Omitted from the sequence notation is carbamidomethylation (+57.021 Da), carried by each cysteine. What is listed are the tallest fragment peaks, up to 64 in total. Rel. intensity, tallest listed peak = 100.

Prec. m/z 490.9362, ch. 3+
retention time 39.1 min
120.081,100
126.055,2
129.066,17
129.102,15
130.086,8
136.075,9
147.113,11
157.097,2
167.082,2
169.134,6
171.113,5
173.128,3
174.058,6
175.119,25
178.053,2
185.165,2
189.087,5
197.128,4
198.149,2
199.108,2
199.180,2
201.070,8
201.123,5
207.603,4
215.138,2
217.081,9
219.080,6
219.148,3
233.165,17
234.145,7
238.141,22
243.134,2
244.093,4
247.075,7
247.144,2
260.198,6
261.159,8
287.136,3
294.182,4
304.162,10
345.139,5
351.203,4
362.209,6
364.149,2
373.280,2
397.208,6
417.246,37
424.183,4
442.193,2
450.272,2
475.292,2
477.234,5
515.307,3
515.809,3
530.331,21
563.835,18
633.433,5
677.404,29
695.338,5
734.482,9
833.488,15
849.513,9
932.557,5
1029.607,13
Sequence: GADTPPVGVFIIER - very high
Mods: none; Elemental formula: C67H107N17O20; Theoretical neutral mass: 1469.7878 Da; Backbone bonds with an ion: 12 of 13
Assigned peaks:
175.119: y1
304.162: y2
417.246: y3
530.331: y4
677.404: y5
833.488: y7
932.557: y8
1029.607: y9
515.307: y9++
563.835: y10++
129.066: b2
244.093: b3
345.139: b4
442.193: b5
695.338: b8
287.136: y2-NH3
424.183: b5-H2O
129.102: internal VG-CO
157.097: internal VG
169.134: internal PV-CO
171.113: internal TP-CO
189.087: internal DT-CO
197.128: internal PV
199.108: internal TP
215.138: internal IE-CO
217.081: internal DT
219.148: internal VF-CO
233.165: internal FI-CO
243.134: internal IE
247.144: internal VF
261.159: internal FI
294.182: internal PPV
351.203: internal PPVG
450.272: internal PPVGV
120.081: F immonium
515.809: y9++ isotope

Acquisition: The sample is from Homo sapiens. Sample details: material: urine; clinical group: healthy; extract: protein fraction (ultrafiltration retentate, digested); fraction: fraction 3-5; method: LC-MS/MS, Q Exactive. MS2 fragmentation method: HCD.